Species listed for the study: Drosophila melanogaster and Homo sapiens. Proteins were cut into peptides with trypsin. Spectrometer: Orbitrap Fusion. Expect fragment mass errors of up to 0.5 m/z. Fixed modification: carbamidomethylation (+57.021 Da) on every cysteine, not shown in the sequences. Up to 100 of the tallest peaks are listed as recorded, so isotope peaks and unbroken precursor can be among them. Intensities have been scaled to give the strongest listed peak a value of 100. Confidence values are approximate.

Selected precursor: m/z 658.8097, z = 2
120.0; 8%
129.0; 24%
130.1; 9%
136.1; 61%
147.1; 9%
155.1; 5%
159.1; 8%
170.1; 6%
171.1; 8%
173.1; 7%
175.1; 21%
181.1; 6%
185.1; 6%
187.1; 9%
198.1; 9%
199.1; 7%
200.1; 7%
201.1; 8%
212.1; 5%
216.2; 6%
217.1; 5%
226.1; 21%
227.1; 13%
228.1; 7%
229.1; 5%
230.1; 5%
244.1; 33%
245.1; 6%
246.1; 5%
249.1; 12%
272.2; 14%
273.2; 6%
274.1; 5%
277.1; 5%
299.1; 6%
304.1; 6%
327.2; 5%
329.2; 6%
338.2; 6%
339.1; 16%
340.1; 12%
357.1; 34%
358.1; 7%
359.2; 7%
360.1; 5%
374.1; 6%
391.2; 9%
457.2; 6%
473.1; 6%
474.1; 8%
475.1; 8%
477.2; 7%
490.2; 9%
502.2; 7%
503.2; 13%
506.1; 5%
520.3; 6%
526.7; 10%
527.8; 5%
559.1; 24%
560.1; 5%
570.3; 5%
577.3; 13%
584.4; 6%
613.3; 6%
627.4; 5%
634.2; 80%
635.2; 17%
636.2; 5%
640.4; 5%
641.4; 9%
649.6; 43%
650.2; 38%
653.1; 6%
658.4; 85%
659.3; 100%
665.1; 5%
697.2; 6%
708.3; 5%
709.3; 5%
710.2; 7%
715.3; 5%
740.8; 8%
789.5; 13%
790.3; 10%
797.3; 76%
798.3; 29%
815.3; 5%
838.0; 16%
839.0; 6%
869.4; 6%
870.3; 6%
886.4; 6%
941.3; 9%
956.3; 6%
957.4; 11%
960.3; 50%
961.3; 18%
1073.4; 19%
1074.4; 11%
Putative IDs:
1) QDLYYGSVSER | 0.99
Modifications: none | Cleavages seen: 9 of 10 | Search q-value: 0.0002 | Organism: Drosophila melanogaster | Order taken from the database: Q1-D2
Annotated peaks: 175.1 y1; 304.1 y2; 391.2 y3; 490.2 y4; 577.3 y5; 634.2 y6; 797.3 y7; 960.3 y8; 1073.4 y9; 244.1 b2; 357.1 b3; 520.3 b4; 374.1 y3-NH3; 473.1 y4-NH3; 226.1 b2-H2O; 339.1 b3-H2O; 502.2 b4-H2O; 503.2 b4-NH3; 216.2 a2; 329.2 a3; 649.6 prec-H2O++; 136.1 Y immonium; 358.1 b3 iso1; 635.2 y6 iso1; 798.3 y7 iso1; 961.3 y8 iso1; 1074.4 y9 iso1